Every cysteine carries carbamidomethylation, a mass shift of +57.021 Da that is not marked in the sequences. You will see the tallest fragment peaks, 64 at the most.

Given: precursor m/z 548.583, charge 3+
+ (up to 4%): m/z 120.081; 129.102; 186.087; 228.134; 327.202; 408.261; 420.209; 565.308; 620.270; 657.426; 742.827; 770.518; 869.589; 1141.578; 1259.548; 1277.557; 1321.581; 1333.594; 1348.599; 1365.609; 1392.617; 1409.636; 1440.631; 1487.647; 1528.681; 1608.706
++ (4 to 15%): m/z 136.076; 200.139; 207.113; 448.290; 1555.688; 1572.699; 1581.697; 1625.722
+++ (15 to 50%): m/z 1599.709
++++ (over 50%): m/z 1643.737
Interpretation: AYNETFTLTFVSGR with a calcium ion in place of two protons (+37.947 Da) (unlocalised)
Confidence: 40%
Neutral mass: 1642.727 Da
Fragment annotation: 120.08 [F immonium] | 136.08 [Y immonium] | 207.11 [a2] | 565.31 [y5] | 1392.62 [y12-NH3] | 1409.64 [y12] | 1555.69 [y13-NH3] | 1572.70 [y13] | 1643.74 [p]

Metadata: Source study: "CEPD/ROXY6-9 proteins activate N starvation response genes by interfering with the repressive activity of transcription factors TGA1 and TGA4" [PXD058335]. Organism(s): Arabidopsis thaliana. The peptides result from digestion with trypsin. Instrument = Q Exactive HF. Where isotope peaks gave a fragment's charge, it was converted to its singly charged m/z.